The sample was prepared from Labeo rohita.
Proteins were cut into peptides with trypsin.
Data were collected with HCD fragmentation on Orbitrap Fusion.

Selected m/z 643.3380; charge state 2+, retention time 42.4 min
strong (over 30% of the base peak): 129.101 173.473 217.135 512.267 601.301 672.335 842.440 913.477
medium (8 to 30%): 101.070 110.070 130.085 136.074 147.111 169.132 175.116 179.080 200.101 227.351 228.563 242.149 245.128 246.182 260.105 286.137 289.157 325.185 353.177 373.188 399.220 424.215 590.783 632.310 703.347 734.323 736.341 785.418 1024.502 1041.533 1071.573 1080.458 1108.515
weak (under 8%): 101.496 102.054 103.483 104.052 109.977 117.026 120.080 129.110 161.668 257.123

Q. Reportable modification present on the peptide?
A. No modification to report.

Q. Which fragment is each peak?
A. 175.116 -> y1, 289.157 -> y2, 601.301 -> y5, 672.335 -> y6, 785.418 -> y7, 842.440 -> y8, 913.477 -> y9, 1041.533 -> y10, 245.128 -> b2, 373.188 -> b3, 1024.502 -> y10-NH3, 512.267 -> y10-H2O 2+, 217.135 -> a2, 200.101 -> int(QA), 242.149 -> int(AGL), 257.123 -> int(QAG), 260.105 -> int(MQ), 101.070 -> Q immonium, 104.052 -> M immonium

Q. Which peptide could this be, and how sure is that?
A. LMQAGLAPNTNR
Conf.: very high, 99%

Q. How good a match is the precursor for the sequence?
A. The m/z should be 643.3377 in theory, so the error is +0.5 ppm.

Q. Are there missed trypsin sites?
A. Missed sites: 0.

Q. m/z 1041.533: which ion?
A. The m/z 1041.533 peak is y10, meaning the last 10 residues (QAGLAPNTNR), charge 1+.